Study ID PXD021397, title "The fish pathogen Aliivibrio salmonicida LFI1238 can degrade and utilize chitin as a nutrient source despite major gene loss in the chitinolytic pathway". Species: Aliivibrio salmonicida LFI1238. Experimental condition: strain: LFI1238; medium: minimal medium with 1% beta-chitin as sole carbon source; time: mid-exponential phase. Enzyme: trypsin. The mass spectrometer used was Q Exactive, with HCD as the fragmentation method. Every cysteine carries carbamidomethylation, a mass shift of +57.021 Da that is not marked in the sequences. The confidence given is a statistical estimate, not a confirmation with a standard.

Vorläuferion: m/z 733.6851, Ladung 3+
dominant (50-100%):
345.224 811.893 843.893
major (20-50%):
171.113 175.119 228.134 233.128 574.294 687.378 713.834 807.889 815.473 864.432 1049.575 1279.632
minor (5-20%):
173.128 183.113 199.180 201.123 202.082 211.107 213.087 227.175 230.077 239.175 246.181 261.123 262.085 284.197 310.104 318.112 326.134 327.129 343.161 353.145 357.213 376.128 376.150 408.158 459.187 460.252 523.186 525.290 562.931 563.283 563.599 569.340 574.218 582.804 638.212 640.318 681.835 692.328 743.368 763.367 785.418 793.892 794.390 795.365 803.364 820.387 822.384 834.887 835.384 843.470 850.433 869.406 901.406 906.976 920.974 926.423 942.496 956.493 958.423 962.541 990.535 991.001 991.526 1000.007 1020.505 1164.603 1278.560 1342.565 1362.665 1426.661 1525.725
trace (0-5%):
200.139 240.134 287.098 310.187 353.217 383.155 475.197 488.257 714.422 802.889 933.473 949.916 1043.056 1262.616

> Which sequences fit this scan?
GLINDPYM[Oxidation]DDSFKLNDGLR - 99%

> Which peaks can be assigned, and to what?
ion	m/z
b2	171.11
y1	175.12
int. LI-CO	199.18
int. IN-CO	200.14
int. ND-CO	202.08
int. DP	213.09
int. LI	227.18
int. IN	228.13
int. ND	230.08
int. PY-CO	233.13
int. PY	261.12
b3	284.20
int. NDG	287.10
int. NDP	327.13
int. IND	343.16
y3	345.22
int. DPY	376.15
int. PYM[Oxidation]	408.16
y4	460.25
int. DPYM[Oxidation]	523.19
y9^2+	525.29
y5	574.29
y10^2+	582.80
int. PYM[Oxidation]DD	638.21
y11^2+	640.32
y12-CH4SO^2+	681.84
y6	687.38
y12^2+	713.83
y13-CH4SO^2+	763.37
y13^2+	795.37
y14-CH4SO^2+	811.89
y7	815.47
y14-H2O^2+	834.89
y14-NH3^2+	835.38
y14^2+	843.89
y15-CH4SO^2+	869.41
y15^2+	901.41
y16-CH4SO^2+	926.42
y16-NH3^2+	949.92
y16^2+	958.42
y8	962.54
y9	1049.58
y10	1164.60
y11	1279.63
y12-CH4SO	1362.67
y12	1426.66
y13-CH4SO	1525.73
Further peaks fit a co-eluting peptide: M[Oxidation]NNVFEIINQAR, 2+, precursor 732.87. Ions: b2 262.09, b3 376.13, b4 475.20, y4 488.26, y6 714.42, y7 843.47, y8 990.54